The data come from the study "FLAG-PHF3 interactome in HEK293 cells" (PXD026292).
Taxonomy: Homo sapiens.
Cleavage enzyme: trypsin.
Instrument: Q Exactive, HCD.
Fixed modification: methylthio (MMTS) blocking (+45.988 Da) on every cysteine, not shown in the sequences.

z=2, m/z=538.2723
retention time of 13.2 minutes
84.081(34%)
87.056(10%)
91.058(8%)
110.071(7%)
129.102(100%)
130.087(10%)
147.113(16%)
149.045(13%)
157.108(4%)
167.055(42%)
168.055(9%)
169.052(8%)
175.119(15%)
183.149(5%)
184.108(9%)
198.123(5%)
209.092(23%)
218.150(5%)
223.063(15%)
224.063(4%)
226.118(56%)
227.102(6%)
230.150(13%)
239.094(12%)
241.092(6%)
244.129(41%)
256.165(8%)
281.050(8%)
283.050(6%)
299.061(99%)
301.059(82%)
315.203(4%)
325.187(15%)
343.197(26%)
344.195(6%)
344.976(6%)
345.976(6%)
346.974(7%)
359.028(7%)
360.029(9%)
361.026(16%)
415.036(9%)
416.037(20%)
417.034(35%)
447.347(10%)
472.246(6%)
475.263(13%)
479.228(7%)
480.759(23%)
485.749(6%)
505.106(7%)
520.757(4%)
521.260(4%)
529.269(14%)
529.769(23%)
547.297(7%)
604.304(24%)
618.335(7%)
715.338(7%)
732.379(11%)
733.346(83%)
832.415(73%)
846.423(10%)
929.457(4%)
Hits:
* DKVEENSVR (prob. 0.99)
Mods: none
Monoisotopic mass: 1074.5306 Da
Precursor error: -0.5 ppm
Intensity explained: 38%
Backbone bonds with an ion: 6 of 8
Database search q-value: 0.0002
Source protein: PHD finger protein 3 (PHF3, Q92576)
Taxon: Homo sapiens
Neutral mass: 1074.530 Da
Peak identities:
84.081(34%) (imm(K-NH3))
87.056(10%) (imm(N))
91.058(8%) (none)
110.071(7%) (none)
129.102(100%) (none)
130.087(10%) (none)
147.113(16%) (none)
149.045(13%) (none)
157.108(4%) (y1-H2O+)
167.055(42%) (none)
168.055(9%) (none)
169.052(8%) (none)
175.119(15%) (y1+)
183.149(5%) (none)
184.108(9%) (none)
198.123(5%) (none)
209.092(23%) (none)
218.150(5%) (none)
223.063(15%) (none)
224.063(4%) (none)
226.118(56%) (b2-H2O+)
227.102(6%) (b2-NH3+)
230.150(13%) (none)
239.094(12%) (none)
241.092(6%) (none)
244.129(41%) (b2+)
256.165(8%) (none)
281.050(8%) (none)
283.050(6%) (none)
299.061(99%) (none)
301.059(82%) (none)
315.203(4%) (a3+)
325.187(15%) (b3-H2O+)
343.197(26%) (b3+)
344.195(6%) (y3-NH3+)
344.976(6%) (none)
345.976(6%) (none)
346.974(7%) (none)
359.028(7%) (none)
360.029(9%) (none)
361.026(16%) (none)
415.036(9%) (none)
416.037(20%) (none)
417.034(35%) (none)
447.347(10%) (none)
472.246(6%) (none)
475.263(13%) (y4+)
479.228(7%) (none)
480.759(23%) (y8++)
485.749(6%) (none)
505.106(7%) (none)
520.757(4%) (none)
521.260(4%) (none)
529.269(14%) (p-H2O++)
529.769(23%) (none)
547.297(7%) (none)
604.304(24%) (y5+)
618.335(7%) (none)
715.338(7%) (none)
732.379(11%) (none)
733.346(83%) (y6+)
832.415(73%) (y7+)
846.423(10%) (none)
929.457(4%) (none)